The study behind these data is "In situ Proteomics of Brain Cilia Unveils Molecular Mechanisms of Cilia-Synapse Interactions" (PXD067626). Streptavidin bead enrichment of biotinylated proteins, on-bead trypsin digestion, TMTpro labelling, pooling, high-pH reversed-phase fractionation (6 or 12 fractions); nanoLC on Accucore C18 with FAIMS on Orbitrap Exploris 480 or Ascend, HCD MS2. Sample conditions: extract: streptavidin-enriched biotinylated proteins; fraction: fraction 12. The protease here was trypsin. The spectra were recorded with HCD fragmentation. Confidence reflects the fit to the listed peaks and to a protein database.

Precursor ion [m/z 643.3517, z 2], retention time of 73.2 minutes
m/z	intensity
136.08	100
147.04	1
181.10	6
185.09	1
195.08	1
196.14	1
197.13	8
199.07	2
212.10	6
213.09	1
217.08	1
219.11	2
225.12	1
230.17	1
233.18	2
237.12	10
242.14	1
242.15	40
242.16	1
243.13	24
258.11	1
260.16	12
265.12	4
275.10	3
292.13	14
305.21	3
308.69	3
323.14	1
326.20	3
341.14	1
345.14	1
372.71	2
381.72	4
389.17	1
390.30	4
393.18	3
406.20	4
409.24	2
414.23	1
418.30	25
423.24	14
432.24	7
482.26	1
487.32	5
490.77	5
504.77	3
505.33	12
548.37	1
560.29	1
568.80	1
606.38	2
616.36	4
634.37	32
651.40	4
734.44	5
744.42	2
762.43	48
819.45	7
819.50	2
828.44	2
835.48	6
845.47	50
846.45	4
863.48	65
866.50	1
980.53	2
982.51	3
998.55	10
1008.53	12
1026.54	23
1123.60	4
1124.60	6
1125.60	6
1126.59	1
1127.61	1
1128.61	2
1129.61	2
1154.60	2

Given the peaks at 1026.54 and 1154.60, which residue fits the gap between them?
The observed gap, 128.06, agrees with the residue mass of glutamine (Q), 128.06.

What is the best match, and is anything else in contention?
[TMTpro]-ISEQTYQL
Match probability: 99%
Could also be: nothing close

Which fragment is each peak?
136.08 is imm Y, 863.48 is b5, 845.47 is b5-H2O, 762.43 is b4, 242.15 is y2-H2O, 634.37 is b3, 418.30 is b1, 243.13 is y2-NH3, 1026.54 is b6, 292.13 is int YQ, 260.16 is y2, 1008.53 is b6-H2O, 505.33 is b2, 998.55 is a6, 237.12 is int TY-CO, 835.48 is a5, 734.44 is a4, 487.32 is b2-H2O, 265.12 is int TY, 406.20 is y3-NH3, 846.45 is b5-NH3, 390.30 is a1, 616.36 is b3-H2O, 305.21 is cleaved tag, 393.18 is int QTY, 606.38 is a3, 1154.60 is b7, 199.07 is int SE-H2O, 744.42 is b4-H2O, 217.08 is int SE, 258.11 is int EQ, 345.14 is int SEQ

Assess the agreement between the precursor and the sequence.
We calculate m/z 643.3516, so the error is +0.2 ppm.

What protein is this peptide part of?
Syntaxin-binding protein 1 (Stxbp1, O08599), residues 468 to 475.

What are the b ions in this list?
b1, b2, b3, b4, b5, b6 and b7.

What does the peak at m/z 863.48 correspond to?
m/z 863.48 is labelled b5, which refers to the first 5 residues (ISEQT), charge 1+.